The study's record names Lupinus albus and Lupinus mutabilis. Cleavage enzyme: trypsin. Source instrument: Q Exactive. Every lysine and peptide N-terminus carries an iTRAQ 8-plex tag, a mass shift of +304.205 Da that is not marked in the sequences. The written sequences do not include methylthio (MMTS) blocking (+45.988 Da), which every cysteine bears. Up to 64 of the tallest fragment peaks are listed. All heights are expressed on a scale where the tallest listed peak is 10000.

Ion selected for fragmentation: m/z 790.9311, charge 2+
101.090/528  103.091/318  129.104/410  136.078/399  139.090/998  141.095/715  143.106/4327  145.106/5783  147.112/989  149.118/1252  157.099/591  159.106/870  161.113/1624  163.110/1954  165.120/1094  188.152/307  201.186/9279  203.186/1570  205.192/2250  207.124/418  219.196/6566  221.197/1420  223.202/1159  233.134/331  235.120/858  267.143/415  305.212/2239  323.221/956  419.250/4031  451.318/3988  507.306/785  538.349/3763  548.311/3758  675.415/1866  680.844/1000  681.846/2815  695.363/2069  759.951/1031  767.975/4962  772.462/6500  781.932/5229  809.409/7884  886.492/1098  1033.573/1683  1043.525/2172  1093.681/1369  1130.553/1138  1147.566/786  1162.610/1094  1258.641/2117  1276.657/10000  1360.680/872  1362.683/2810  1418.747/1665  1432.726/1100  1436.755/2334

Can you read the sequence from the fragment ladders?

The precursor has m/z 790.9311 and charge 2+, which gives a neutral mass of 1579.848 Da.

y series, read from the C-terminus, beginning at water plus a proton (19.018):
y1 451.318: +432.300 = K(+304.21)
y2 538.349: +87.031 = S
y3 675.415: +137.066 = H
y4 772.462: +97.047 = P
y5 886.492: +114.030 = N
y6 1033.573: +147.081 = F
y7 1162.610: +129.037 = E
Gap between the last y ion and the whole peptide (MH+): 418.24 = N with the terminal +304.21

Here is the b series, read from the N-terminus and starting from a proton (1.007):
b1 419.250: +418.243 = N with the terminal +304.21
b3 695.363: +276.113 = a gap that could be E + F
b4 809.409: +114.046 = N
b6 1043.525: +234.116 = a gap that could be A + Y, or F + S, or H + P
b7 1130.553: +87.028 = S
Going from the last b ion to the whole peptide (MH+ minus water): 432.29 = K(+304.21)

The matched peptide reads NEFNPHSK and has a calculated mass of 1579.857 Da.

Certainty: 90%
Peak annotations: 305.212 = whole tag, 419.250 = b1, 451.318 = y1, 538.349 = y2, 675.415 = y3, 695.363 = b3, 772.462 = y4, 781.932 = prec-H2O^2+, 809.409 = b4, 886.492 = y5, 1033.573 = y6, 1043.525 = b6, 1130.553 = b7, 1162.610 = y7